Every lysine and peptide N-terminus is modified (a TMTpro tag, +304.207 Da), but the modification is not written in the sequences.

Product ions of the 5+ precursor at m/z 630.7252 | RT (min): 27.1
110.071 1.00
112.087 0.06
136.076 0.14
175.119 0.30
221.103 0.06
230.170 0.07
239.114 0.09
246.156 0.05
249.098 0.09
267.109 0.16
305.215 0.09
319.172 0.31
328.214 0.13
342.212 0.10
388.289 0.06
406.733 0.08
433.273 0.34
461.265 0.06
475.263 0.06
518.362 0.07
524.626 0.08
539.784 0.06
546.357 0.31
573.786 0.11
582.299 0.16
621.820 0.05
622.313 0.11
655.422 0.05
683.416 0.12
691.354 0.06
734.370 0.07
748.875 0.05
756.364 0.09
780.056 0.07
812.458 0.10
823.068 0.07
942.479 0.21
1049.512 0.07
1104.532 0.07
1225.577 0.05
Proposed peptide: QIHEHEQENELREQMSGYKR (prob. 90%)
Mods: only the fixed ones; Elemental formula: C121[13C]14H215N37[15N]4O43S; Calculated monoisotopic mass: 3148.5969 Da; Precursor mass error: -2.3 ppm; Matched intensity: 69%; Protein: Serine/threonine-protein kinase TAO3 (TAOK3, Q9H2K8)
Labelled peaks: [(110.071, "imm H"), (112.087, "imm R-NH3"), (136.076, "imm Y"), (175.119, "y(1)"), (239.114, "int HE-CO"), (249.098, "int HE-H2O"), (267.109, "int HE"), (305.215, "intact tag"), (342.212, "b(3)²⁺"), (406.733, "b(4)²⁺"), (433.273, "b(1)"), (475.263, "b(5)²⁺"), (518.362, "a(2)"), (524.626, "y(10)³⁺"), (539.784, "b(6)²⁺"), (546.357, "b(2)"), (655.422, "a(3)"), (683.416, "b(3)"), (691.354, "y(14)³⁺"), (734.370, "y(15)³⁺"), (780.056, "y(16)³⁺"), (812.458, "b(4)"), (823.068, "y(17)³⁺"), (1225.577, "y(17)-NH3²⁺")]

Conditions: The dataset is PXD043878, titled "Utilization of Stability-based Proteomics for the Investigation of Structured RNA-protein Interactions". The sample was prepared from Homo sapiens. Sample details: strain: LNCaP; material: nuclear lysate. Proteins were proteolysed with trypsin. Instrument: Orbitrap Exploris 480; fragmentation: HCD.